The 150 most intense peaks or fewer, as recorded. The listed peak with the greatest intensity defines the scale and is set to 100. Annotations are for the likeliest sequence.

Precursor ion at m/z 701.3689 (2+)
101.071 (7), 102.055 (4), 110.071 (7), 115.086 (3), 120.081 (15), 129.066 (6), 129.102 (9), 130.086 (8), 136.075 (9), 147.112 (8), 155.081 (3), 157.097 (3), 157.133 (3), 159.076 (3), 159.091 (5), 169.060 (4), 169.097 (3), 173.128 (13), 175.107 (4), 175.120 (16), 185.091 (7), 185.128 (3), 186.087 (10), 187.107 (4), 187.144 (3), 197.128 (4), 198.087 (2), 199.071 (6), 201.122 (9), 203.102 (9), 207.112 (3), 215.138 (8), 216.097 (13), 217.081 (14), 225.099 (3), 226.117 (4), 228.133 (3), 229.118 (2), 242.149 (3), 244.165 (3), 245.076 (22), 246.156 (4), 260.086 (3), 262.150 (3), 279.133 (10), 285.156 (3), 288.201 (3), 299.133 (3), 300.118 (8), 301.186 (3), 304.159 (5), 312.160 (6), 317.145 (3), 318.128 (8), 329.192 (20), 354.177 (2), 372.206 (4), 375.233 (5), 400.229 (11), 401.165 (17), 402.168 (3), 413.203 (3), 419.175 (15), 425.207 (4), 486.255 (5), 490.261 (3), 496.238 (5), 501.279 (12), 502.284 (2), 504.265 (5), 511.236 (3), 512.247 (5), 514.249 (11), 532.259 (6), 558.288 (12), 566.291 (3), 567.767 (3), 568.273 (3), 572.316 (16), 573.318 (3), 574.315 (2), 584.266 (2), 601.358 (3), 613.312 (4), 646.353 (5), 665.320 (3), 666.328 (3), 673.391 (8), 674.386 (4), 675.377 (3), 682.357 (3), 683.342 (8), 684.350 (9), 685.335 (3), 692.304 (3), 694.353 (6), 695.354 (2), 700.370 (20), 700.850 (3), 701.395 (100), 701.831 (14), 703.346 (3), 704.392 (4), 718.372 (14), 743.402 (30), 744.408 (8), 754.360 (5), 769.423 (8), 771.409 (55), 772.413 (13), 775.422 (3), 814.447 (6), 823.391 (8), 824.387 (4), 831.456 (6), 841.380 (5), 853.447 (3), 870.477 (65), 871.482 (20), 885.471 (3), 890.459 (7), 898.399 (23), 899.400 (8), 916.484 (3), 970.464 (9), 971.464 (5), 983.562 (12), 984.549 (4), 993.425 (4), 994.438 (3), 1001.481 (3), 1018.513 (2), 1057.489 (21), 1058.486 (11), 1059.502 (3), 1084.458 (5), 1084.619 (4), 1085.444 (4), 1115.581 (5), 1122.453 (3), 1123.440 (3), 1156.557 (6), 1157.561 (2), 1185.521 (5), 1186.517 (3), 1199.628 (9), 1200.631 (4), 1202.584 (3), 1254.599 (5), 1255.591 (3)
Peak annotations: {"175.120": "y1", "329.192": "y3", "400.229": "y4", "501.279": "y5", "572.316": "y6", "771.409": "y8", "870.477": "y9", "983.562": "y10", "1084.619": "y11", "1199.628": "y12", "203.102": "b2", "318.128": "b3", "419.175": "b4", "532.259": "b5", "312.160": "y3-NH3", "682.357": "y7-H2O", "683.342": "y7-NH3", "853.447": "y9-NH3", "185.091": "b2-H2O", "300.118": "b3-H2O", "401.165": "b4-H2O", "514.249": "b5-H2O", "613.312": "b6-H2O", "684.350": "b7-H2O", "175.107": "a2", "504.265": "a5", "226.117": "internal APG", "101.071": "imm(Q)", "402.168": "b4-H2O isotope", "502.284": "y5 isotope", "573.318": "y6 isotope", "772.413": "y8 isotope", "871.482": "y9 isotope", "1200.631": "y12 isotope"}
Peptide candidates:
1. TTDTIVAQATAPGR (99%)
Formula: C58H100N18O22
Monoisotopic mass: 1400.7260 Da
Backbone bonds with an ion: 10 of 13
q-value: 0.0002
Protein: tRNA modification GTPase MnmE (mnmE, Q9KVY5)
Observed mass: 1400.723 Da
Order not fixed by the main ion series: A7-Q8, P12-G13

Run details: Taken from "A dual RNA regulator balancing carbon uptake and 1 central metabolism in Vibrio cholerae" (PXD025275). The material is from Vibrio cholerae O1 biovar El Tor str. N16961. Anti-FLAG co-immunoprecipitation from mid-log LB cultures; SP3 cleanup, reduction, alkylation, trypsin digestion; nanoLC on Acclaim PepMap C18 (50 cm) coupled to Q Exactive Plus; Proteome Discoverer SequestHT search. Sample details: material: cell lysate immunoprecipitate; genotype: wild type with SPA-tagged vcdP over-expression plasmid; treatment: anti-FLAG pull-down; medium: LB; time: mid-log phase. Proteins were proteolysed with trypsin. Mass spectrometer Q Exactive Plus, fragmentation HCD.